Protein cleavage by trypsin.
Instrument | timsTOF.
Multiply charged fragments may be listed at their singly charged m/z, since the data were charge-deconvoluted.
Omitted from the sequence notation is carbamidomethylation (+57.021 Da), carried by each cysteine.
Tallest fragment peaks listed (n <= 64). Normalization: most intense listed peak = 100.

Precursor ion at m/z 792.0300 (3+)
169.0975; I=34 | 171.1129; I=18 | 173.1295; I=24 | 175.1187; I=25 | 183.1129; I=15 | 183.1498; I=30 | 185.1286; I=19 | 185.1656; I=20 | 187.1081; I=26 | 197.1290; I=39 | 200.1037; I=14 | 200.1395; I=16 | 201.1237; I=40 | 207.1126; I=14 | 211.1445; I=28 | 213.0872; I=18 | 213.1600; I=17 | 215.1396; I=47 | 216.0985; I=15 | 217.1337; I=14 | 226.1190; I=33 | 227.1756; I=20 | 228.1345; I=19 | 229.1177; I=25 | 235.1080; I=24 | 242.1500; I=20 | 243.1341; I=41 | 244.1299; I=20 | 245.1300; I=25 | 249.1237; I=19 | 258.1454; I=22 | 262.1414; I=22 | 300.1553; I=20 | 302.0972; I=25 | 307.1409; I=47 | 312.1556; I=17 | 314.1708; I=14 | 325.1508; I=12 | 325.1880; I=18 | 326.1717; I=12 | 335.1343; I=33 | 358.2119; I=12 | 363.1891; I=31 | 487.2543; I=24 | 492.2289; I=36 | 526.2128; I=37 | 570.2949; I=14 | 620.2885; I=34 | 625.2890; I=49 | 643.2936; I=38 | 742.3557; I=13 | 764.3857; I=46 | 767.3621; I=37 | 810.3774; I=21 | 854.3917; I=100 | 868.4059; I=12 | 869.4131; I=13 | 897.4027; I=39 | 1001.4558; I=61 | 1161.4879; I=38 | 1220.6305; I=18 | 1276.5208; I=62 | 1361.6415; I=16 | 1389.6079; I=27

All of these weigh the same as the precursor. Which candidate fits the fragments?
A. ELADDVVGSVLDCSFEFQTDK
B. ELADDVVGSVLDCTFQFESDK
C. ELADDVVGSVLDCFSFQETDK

ELADDVVGSVLDCFSFQETDK, choice C.

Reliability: very high
Annotated peaks:
y7: 854.39
y10: 1276.52
y8: 1001.46
b6-H2O: 625.29
a2: 215.14
b2: 243.13
int. LD-CO: 201.12
b6: 643.29
y9: 1161.49
b5-H2O: 526.21
y6: 767.36
y4: 492.23
int. SV-H2O: 169.10
y5: 620.29
y3: 363.19
y11: 1389.61
int. SV: 187.11
int. LD: 229.12
int. ADD: 302.10
int. FS: 235.11
y2: 262.14
int. LAD: 300.16
int. VL-CO: 185.17
y2-H2O: 244.13
int. LA: 185.13
int. VL: 213.16
b3: 314.17
int. FS-CO: 207.11
b7: 742.36
b9-H2O 13C: 869.41
b9-H2O: 868.41